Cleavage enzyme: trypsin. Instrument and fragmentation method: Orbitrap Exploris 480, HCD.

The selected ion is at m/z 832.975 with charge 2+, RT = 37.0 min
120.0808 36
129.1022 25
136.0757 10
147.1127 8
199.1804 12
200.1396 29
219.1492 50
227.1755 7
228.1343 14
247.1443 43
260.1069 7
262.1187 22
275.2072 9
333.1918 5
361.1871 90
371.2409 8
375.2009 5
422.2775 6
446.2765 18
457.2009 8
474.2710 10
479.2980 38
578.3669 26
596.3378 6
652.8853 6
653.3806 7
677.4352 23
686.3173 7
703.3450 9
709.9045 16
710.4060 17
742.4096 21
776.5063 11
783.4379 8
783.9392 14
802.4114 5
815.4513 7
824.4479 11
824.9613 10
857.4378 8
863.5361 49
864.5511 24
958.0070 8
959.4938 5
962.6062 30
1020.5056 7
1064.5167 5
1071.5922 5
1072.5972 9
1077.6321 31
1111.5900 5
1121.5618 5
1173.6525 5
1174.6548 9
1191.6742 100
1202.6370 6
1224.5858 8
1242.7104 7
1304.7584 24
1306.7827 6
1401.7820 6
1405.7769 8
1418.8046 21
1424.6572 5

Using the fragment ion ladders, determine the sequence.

For precursor m/z 832.975 and charge 2+: neutral mass 1663.935 Da.

In the y series, reading runs from the C-terminus and begins at water plus a proton (19.018):
y1 147.1127: +128.0949 = K
y2 275.2072: +128.0945 = K
y3 422.2775: +147.0703 = F
y4 479.2980: +57.0205 = G
y5 578.3669: +99.0689 = V
y6 677.4352: +99.0683 = V
y7 776.5063: +99.0711 = V
y8 863.5361: +87.0298 = S
y9 962.6062: +99.0701 = V
y10 1077.6321: +115.0259 = D
y11 1191.6742: +114.0421 = N
y12 1304.7584: +113.0842 = L/I
y13 1418.8046: +114.0462 = N
Interval from the last y ion to the full peptide (MH+): 246.14 = a gap that fits F + V (order open)

Series: b; read from: N-terminus; start: a proton (1.007):
b2 247.1443: +246.1370 = a gap that fits F + V (order open)
b3 361.1871: +114.0428 = N
b4 474.2710: +113.0839 = L/I
b6 703.3450: +229.0740 = a gap that fits D + N (order open)
b7 802.4114: +99.0664 = V

That gives {246.1370}NLNDVSVVVGFKK; these steps do not settle the rest. Mass does not tell L from I, so L stands for either.

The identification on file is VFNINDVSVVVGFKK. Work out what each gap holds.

246.1370: VF, 246.137 by calculation
Its calculated mass is 1663.930 Da, and the precursor gives 1663.935.

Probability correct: 0.99
Annotated peaks: y1 = 147.1127; y2 = 275.2072; y3 = 422.2775; y4 = 479.2980; y5 = 578.3669; y6 = 677.4352; y7 = 776.5063; y8 = 863.5361; y9 = 962.6062; y10 = 1077.6321; y11 = 1191.6742; y11++ = 596.3378; y12 = 1304.7584; y12++ = 652.8853; y13 = 1418.8046; y13++ = 709.9045; y14++ = 783.4379; b2 = 247.1443; b3 = 361.1871; b4 = 474.2710; b6 = 703.3450; b7 = 802.4114; y1-H2O = 129.1022; y11-NH3 = 1174.6548; y13-NH3 = 1401.7820; b6-NH3 = 686.3173; a2 = 219.1492; a3 = 333.1918; a4 = 446.2765; int NI-CO = 200.1396; int NI = 228.1343; int FN = 262.1187; int FNI = 375.2009; int NIND = 457.2009; immonium F = 120.0808; y13++ M+1 = 710.4060; y14++ M+1 = 783.9392